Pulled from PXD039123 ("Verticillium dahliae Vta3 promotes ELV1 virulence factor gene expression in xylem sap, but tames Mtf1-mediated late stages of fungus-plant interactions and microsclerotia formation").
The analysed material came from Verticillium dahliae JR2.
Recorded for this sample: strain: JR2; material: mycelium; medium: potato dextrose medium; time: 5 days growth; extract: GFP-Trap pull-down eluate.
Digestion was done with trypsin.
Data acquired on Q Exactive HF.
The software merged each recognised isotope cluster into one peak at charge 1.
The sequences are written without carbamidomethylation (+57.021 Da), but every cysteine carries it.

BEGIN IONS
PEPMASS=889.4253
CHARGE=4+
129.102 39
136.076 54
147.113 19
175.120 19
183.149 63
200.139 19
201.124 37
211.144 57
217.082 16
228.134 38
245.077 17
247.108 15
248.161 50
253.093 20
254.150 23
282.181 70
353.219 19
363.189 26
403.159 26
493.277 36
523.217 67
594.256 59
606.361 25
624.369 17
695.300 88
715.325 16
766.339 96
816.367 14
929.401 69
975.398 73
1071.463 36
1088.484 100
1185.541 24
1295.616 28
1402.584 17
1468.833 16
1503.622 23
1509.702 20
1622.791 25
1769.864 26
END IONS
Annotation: 147.113 -> y1 +K | 248.161 -> y2 +T | 363.189 -> y3 +D | 523.217 -> y4 +C | 594.256 -> y5 +A | 695.300 -> y6 +T | 766.339 -> y7 +A | 929.401 -> y8 +Y | 1402.584 -> y12 | 1503.622 -> y13 +T | 975.398 -> b9 | 1088.484 -> b10 +I | 1185.541 -> b11 +P | 129.102 -> y1-H2O | 1071.463 -> b10-NH3 | 183.149 -> int IP-CO | 200.139 -> int LN-CO | 211.144 -> int IP | 217.082 -> int TD | 228.134 -> int LN | 245.077 -> int DE | 282.181 -> int PLA | 353.219 -> int PLAA | 136.076 -> imm(Y)
Rank 1: TGNTKNDEDIPLAAGTILNITTDEQYATACDTK (confidence 90%)
Elemental formula: C148H240N40O59S
Matched intensity: 76%
Backbone bonds with an ion: 13 of 32
Taxon: Verticillium dahliae